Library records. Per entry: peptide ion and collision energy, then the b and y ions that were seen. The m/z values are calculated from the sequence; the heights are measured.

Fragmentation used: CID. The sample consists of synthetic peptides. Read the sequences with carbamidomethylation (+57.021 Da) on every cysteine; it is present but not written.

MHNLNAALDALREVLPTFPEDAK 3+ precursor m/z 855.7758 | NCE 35
248.620   5 (b4(2+))
269.107   72 (b2)
333.177   31 (y3)
341.160   7 (b6(2+))
353.674   19 (y6(2+))
383.150   72 (b3)
404.198   2 (y7(2+))
433.221   28 (b8(2+))
452.724   13 (y8(2+))
462.219   17 (y4)
496.234   44 (b4)
509.266   22 (y9(2+))
526.253   30 (b10(2+))
559.272   104 (y5)
610.277   55 (b5)
623.322   76 (y11(2+))
681.314   61 (b6)
701.372   72 (y12(2+))
706.341   79 (y6)
725.367   123 (b13(2+))
752.351   77 (b7)
757.914   50 (y13(2+))
774.901   473 (b14(2+))
793.433   290 (y14(2+))
807.388   123 (y7)
831.443   492 (b15(2+))
865.435   39 (b8)
879.970   31 (b16(2+))
904.441   354 (y8)
907.488   74 (y16(2+))
930.493   39 (b17(2+))
943.007   128 (y17(2+))
978.525   131 (y18(2+))
980.462   87 (b9)
1004.028   90 (b18(2+))
1017.525   86 (y9)
1035.547   245 (y19(2+))
1051.499   98 (b10)
1052.554   115 (b19(2+))
1092.089   330 (y20(2+))
1116.594   33 (y10)
1117.075   33 (b20(2+))
1149.110   1000 (y21(2+))
1164.583   30 (b11)
1174.589   87 (b21(2+))
1217.640   32 (y22(2+))
1245.636   18 (y11)
1320.684   28 (b12)
1401.737   7 (y12)
1449.727   17 (b13)
1514.821   5 (y13)
1548.795   14 (b14)
1585.858   7 (y14)
1661.879   28 (b15)
1700.885   2 (y15)

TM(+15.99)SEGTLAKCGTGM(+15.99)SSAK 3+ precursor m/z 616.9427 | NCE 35
218.150   2 (y2)
249.090   54 (b2)
270.128   2 (y5(2+))
298.639   1 (y6(2+))
305.182   2 (y3)
336.122   8 (b3)
349.163   3 (y7(2+))
392.214   6 (y4)
457.689   24 (y9(2+))
465.165   12 (b4)
521.736   29 (y10(2+))
522.186   23 (b5)
539.249   18 (y5)
548.244   15 (b10(2+))
557.255   57 (y11(2+))
596.271   163 (y6)
623.234   3 (b6)
627.279   2 (b12(2+))
655.789   7 (b13(2+))
664.321   28 (y13(2+))
692.832   177 (y14(2+))
697.319   19 (y7)
729.307   6 (b14(2+))
736.318   12 (b7)
754.340   51 (y8)
757.353   100 (y15(2+))
772.823   7 (b15(2+))
800.869   1000 (y16(2+))
807.355   15 (b8)
816.339   5 (b16(2+))
851.858   6 (b17(2+))
874.387   39 (y17(2+))
914.371   54 (y9)
935.450   8 (b9)
1042.466   9 (y10)
1095.481   1 (b10)
1113.503   3 (y11)
1152.502   1 (b11)
1226.587   1 (y12)
1253.550   1 (b12)
1327.634   1 (y13)
1384.656   1 (y14)

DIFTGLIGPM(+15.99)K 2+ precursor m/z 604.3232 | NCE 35
229.118   81 (b2)
294.148   7 (y2)
366.210   2 (y7(2+))
376.187   81 (b3)
391.201   253 (y3)
416.733   8 (y8(2+))
448.222   1000 (y4)
477.234   139 (b4)
490.268   661 (y9(2+))
534.256   24 (b5)
546.810   4 (y10(2+))
561.307   249 (y5)
647.340   219 (b6)
674.391   60 (y6)
731.412   309 (y7)
760.424   665 (b7)
817.445   197 (b8)
832.460   248 (y8)
914.498   2 (b9)
979.528   267 (y9)
1061.534   52 (b10)

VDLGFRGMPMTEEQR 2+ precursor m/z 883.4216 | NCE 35
303.178   30 (y2)
328.187   1 (b3)
373.203   1 (b7(2+))
385.208   1 (b4)
432.220   14 (y3)
438.723   1 (b8(2+))
445.705   1 (y7(2+))
487.250   1 (b9(2+))
511.226   1 (y8(2+))
532.277   3 (b5)
539.736   1 (y9(2+))
552.770   2 (b10(2+))
561.263   4 (y4)
603.294   1 (b11(2+))
617.787   5 (y10(2+))
662.310   19 (y5)
667.815   2 (b12(2+))
688.378   13 (b6)
691.321   5 (y11(2+))
719.832   6 (y12(2+))
732.336   4 (b13(2+))
745.399   6 (b7)
776.374   1000 (y13(2+))
793.351   6 (y6)
796.366   3 (b14(2+))
833.887   6 (y14(2+))
876.440   11 (b8)
890.404   47 (y7)
973.492   4 (b9)
1021.444   8 (y8)
1078.466   53 (y9)
1104.533   10 (b10)
1205.581   6 (b11)
1234.567   1 (y10)
1334.623   26 (b12)
1381.635   1 (y11)
1438.657   1 (y12)
1463.666   50 (b13)
1551.741   1 (y13)
1591.724   13 (b14)
1666.768   1 (y14)

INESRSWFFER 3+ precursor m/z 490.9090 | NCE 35
152.584   1 (y2(2+))
175.119   21 (y1)
226.119   25 (y3(2+))
228.134   103 (b2)
299.653   77 (y4(2+))
300.659   10 (b5(2+))
304.162   47 (y2)
344.175   13 (b6(2+))
357.177   44 (b3)
392.692   18 (y5(2+))
436.208   16 (y6(2+))
437.214   100 (b7(2+))
444.209   11 (b4)
451.230   226 (y3)
510.749   26 (b8(2+))
514.259   34 (y7(2+))
557.775   315 (y8(2+))
584.283   9 (b9(2+))
598.298   244 (y4)
600.310   16 (b5)
622.296   806 (y9(2+))
648.804   14 (b10(2+))
679.318   1000 (y10(2+))
687.342   13 (b6)
784.378   10 (y5)
871.410   8 (y6)
873.421   18 (b7)
1020.490   5 (b8)

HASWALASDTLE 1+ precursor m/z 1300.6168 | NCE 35
482.215   14 (b4)
553.252   86 (b5)
564.251   2 (y5)
635.288   9 (y6)
666.336   192 (b6)
737.373   329 (b7)
748.372   24 (y7)
819.409   14 (y8)
824.405   139 (b8)
939.432   430 (b9)
1005.489   49 (y9)
1040.480   330 (b10)
1092.521   56 (y10)
1153.564   1000 (b11)
1163.558   5 (y11)

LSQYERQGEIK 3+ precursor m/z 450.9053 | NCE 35
147.113   8 (y1)
195.123   2 (y3(2+))
201.123   77 (b2)
223.634   1 (y4(2+))
260.197   103 (y2)
329.182   10 (b3)
365.714   19 (y6(2+))
389.198   11 (b6(2+))
389.239   11 (y3)
430.235   67 (y7(2+))
446.261   6 (y4)
481.738   12 (b8(2+))
492.245   7 (b4)
511.767   201 (y8(2+))
546.259   112 (b9(2+))
574.320   18 (y5)
575.796   952 (y9(2+))
602.801   51 (b10(2+))
619.312   1000 (y10(2+))
730.421   4 (y6)
777.389   1 (b6)
859.463   1 (y7)
905.448   1 (b7)
1022.527   1 (y8)
1091.512   2 (b9)

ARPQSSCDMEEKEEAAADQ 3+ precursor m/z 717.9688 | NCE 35
227.132   7 (b4(2+))
228.146   8 (b2)
262.103   110 (y2)
314.164   1 (b6(2+))
325.198   1 (b3)
333.140   64 (y3)
394.179   2 (b7(2+))
404.178   59 (y4)
431.201   1 (y8(2+))
451.693   9 (b8(2+))
453.257   7 (b4)
475.215   37 (y5)
495.722   4 (y9(2+))
517.213   25 (b9(2+))
540.289   5 (b5)
560.244   10 (y10(2+))
581.734   41 (b10(2+))
604.257   16 (y6)
625.764   11 (y11(2+))
627.321   6 (b6)
646.256   37 (b11(2+))
683.277   6 (y12(2+))
710.303   22 (b12(2+))
733.300   7 (y7)
763.293   2 (y13(2+))
774.825   24 (b13(2+))
787.352   4 (b7)
806.809   2 (y14(2+))
839.346   217 (b14(2+))
850.325   2 (y15(2+))
861.395   23 (y8)
874.864   390 (b15(2+))
902.378   16 (b8)
910.383   650 (b16(2+))
914.354   2 (y16(2+))
945.901   1000 (b17(2+))
962.880   16 (y17(2+))
990.437   19 (y9)
1003.415   659 (b18(2+))
1033.419   13 (b9)
1119.480   10 (y10)
1162.462   8 (b10)
1250.521   2 (y11)
1291.504   14 (b11)
1365.547   1 (y12)
1419.599   1 (b12)
1548.642   1 (b13)

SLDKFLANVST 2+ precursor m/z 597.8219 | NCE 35
201.123   31 (b2)
207.098   148 (y2)
296.160   5 (b5(2+))
306.166   57 (y3)
316.150   22 (b3)
388.221   2 (b7(2+))
420.209   151 (y4)
440.250   36 (y8(2+))
444.245   82 (b4)
445.243   49 (b8(2+))
491.246   317 (y5)
494.777   259 (b9(2+))
538.293   1000 (b10(2+))
554.306   59 (y10(2+))
591.314   50 (b5)
604.330   6 (y6)
704.398   493 (b6)
751.398   52 (y7)
775.435   368 (b7)
879.493   18 (y8)
889.478   217 (b8)
988.546   537 (b9)
994.520   108 (y9)
1075.578   56 (b10)
1107.604   2 (y10)

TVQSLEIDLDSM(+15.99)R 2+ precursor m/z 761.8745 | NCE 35
322.154   30 (y2)
329.182   74 (b3)
409.186   170 (y3)
416.214   45 (b4)
433.208   13 (y7(2+))
497.729   21 (y8(2+))
524.213   381 (y4)
529.298   172 (b5)
554.271   35 (y9(2+))
637.297   198 (y5)
658.341   243 (b6)
661.816   539 (y11(2+))
711.351   70 (y12(2+))
752.324   1000 (y6)
771.425   68 (b7)
865.408   429 (y7)
886.452   120 (b8)
994.451   839 (y8)
999.536   212 (b9)
1107.535   111 (y9)
1114.563   149 (b10)
1194.567   254 (y10)
1201.595   30 (b11)
1322.626   66 (y11)
1348.630   32 (b12)
1421.694   1 (y12)

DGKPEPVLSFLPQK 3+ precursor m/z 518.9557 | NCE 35
147.113   8 (y1)
151.079   1 (b3(2+))
173.056   11 (b2)
243.158   7 (y4(2+))
264.127   3 (b5(2+))
275.171   16 (y2)
301.151   65 (b3)
312.653   214 (b6(2+))
316.692   37 (y5(2+))
360.208   363 (y6(2+))
362.187   317 (b7(2+))
372.224   398 (y3)
398.203   10 (b4)
416.750   713 (y7(2+))
418.729   790 (b8(2+))
462.245   324 (b9(2+))
466.284   14 (y8(2+))
485.308   364 (y4)
527.246   187 (b5)
535.779   78 (b10(2+))
579.332   13 (y10(2+))
592.322   272 (b11(2+))
624.299   183 (b6)
627.858   41 (y11(2+))
632.377   437 (y5)
640.848   25 (b12(2+))
691.906   11 (y12(2+))
704.877   141 (b13(2+))
719.409   920 (y6)
720.417   320 (y13(2+))
723.367   1000 (b7)
832.493   343 (y7)
836.451   200 (b8)
923.483   28 (b9)
931.561   5 (y8)
1070.552   19 (b10)
1183.636   9 (b11)
1280.688   1 (b12)

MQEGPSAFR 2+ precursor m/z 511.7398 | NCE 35
175.119   26 (y1)
240.632   6 (y4(2+))
260.106   338 (b2)
289.158   6 (y5(2+))
317.669   4 (y6(2+))
322.187   70 (y2)
382.190   3 (y7(2+))
389.149   222 (b3)
393.224   27 (y3)
446.170   198 (b4)
446.220   198 (y8(2+))
480.257   27 (y4)
543.223   1 (b5)
577.309   173 (y5)
630.255   14 (b6)
634.331   424 (y6)
701.292   36 (b7)
763.373   1000 (y7)
848.361   8 (b8)
891.432   62 (y8)

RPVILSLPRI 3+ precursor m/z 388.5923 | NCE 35
132.102   23 (y1)
177.118   2 (b3(2+))
193.132   98 (y3(2+))
233.660   39 (b4(2+))
249.674   79 (y4(2+))
254.161   893 (b2)
288.203   35 (y2)
290.202   568 (b5(2+))
293.190   255 (y5(2+))
333.719   364 (b6(2+))
349.732   384 (y6(2+))
353.230   118 (b3)
385.256   403 (y3)
390.261   1 (b7(2+))
406.274   10 (y7(2+))
438.787   7 (b8(2+))
455.808   105 (y8(2+))
466.314   816 (b4)
498.340   264 (y4)
504.334   2 (y9(2+))
516.837   57 (b9(2+))
579.398   267 (b5)
585.372   1000 (y5)
666.430   356 (b6)
698.456   73 (y6)
779.514   44 (b7)